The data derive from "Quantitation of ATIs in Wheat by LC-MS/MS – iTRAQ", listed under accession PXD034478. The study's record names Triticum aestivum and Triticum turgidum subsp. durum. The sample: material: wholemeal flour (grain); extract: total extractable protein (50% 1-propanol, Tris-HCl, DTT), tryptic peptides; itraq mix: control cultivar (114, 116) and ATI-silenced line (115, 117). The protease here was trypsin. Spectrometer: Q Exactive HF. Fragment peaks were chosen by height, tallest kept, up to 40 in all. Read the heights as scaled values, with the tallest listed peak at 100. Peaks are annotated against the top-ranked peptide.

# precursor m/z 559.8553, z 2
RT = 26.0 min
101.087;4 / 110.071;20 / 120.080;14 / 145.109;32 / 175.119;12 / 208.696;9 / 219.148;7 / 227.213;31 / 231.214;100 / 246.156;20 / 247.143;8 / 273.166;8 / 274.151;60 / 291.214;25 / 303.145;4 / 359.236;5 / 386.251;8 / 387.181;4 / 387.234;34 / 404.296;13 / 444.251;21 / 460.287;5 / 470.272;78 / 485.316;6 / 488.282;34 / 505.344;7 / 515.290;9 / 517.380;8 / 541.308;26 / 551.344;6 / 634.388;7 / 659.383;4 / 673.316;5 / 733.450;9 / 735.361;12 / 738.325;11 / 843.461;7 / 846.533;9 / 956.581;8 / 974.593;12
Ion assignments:
ion	m/z
y1	291.214
y2	404.296
y3	505.344
y4	634.388
y5	733.450
y6	846.533
b1	273.166
b2	386.251
b3	485.316
prec-NH3++	551.344
intact tag	145.109
Best match: [iTRAQ4plex]-QLVETLK[iTRAQ4plex]
Estimated probability: 0.90
Modifications: an iTRAQ 4-plex tag on the N-terminus and an iTRAQ 4-plex tag on K7; Molecular formula: C45[13C]6H91N11[15N]2O14; Theoretical neutral mass: 1117.6950 Da; Mass error: +0.9 ppm; Share of listed intensity explained: 19%; Backbone bonds with an ion: 6 of 6